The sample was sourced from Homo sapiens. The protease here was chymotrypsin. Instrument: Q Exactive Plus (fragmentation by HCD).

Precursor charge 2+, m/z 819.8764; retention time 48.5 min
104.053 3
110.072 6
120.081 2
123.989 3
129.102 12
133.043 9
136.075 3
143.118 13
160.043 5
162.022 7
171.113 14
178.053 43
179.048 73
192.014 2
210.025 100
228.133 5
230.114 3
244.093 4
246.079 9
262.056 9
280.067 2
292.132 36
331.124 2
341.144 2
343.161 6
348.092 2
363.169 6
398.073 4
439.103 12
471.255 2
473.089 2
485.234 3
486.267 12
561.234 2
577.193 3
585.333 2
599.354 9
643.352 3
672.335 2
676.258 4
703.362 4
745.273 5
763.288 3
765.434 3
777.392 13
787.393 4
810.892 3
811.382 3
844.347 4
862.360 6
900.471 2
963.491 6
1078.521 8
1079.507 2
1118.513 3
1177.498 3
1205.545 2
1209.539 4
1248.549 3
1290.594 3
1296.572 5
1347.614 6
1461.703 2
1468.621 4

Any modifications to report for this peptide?
Yes. To report: carbamidomethylation on C16.

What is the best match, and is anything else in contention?
VAGDSMDSVKQSAALC[+57.0215] 99%

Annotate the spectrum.
179.048 y1 +C[+57.0215] | 292.132 y2 +L | 363.169 y3 +A | 777.392 y7 | 963.491 y9 +SV | 1078.521 y10 +D | 171.113 b2 +VA | 228.133 b3 +G | 343.161 b4 +D | 561.234 b6 +SM | 676.258 b7 +D | 763.288 b8 +S | 862.360 b9 +V | 1118.513 b11 +KQ | 1205.545 b12 +S | 1347.614 b14 +AA | 844.347 b9-18 | 143.118 a2 | 230.114 internal SAA | 244.093 internal AGD | 331.124 internal AGDS | 104.053 Imm-M | 133.043 Imm-C(cam)